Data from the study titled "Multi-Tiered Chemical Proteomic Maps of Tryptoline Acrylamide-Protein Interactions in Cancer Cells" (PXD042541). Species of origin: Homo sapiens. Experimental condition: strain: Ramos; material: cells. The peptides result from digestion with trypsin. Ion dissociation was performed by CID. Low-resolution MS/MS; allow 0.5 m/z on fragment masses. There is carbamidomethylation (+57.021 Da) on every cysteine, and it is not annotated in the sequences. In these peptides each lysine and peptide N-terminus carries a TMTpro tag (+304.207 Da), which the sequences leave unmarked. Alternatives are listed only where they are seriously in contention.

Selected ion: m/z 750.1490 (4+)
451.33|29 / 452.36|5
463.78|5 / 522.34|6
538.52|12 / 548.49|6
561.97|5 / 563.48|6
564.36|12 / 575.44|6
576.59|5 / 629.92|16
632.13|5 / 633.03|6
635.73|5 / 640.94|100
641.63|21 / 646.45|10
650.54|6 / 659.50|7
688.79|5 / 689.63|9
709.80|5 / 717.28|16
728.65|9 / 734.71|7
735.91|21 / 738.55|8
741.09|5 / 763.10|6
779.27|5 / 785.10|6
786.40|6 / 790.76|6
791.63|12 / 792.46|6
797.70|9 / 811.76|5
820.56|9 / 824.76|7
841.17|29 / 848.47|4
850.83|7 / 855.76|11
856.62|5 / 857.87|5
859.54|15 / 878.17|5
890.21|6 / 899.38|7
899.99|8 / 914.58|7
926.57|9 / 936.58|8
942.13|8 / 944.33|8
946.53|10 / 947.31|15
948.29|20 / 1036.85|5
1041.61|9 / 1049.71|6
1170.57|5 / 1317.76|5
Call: LIDAMKPFGVFEDEEELNHR
Estimated confidence: 99%
Modified residues: only the fixed ones; Elemental formula: C122[13C]14H211N29[15N]4O40S; Calculated monoisotopic mass: 2996.5563 Da; Share of listed intensity explained: 39%; Backbone bonds with an ion: 9 of 19; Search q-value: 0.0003; Taxon: Homo sapiens
Peak identities:
b6 2+: 640.94
b10 2+: 841.17
y14 2+: 859.54
b9 2+: 791.63
b3: 646.45
b7 2+ or a4: 689.63
y6: 797.70
y7: 926.57
a5: 820.56
y8: 1041.61
y12-H2O 2+: 728.65
y10 2+: 659.50
y4-NH3: 522.34
y9: 1170.57
y10: 1317.76
b13 2+: 1036.85
b5: 848.47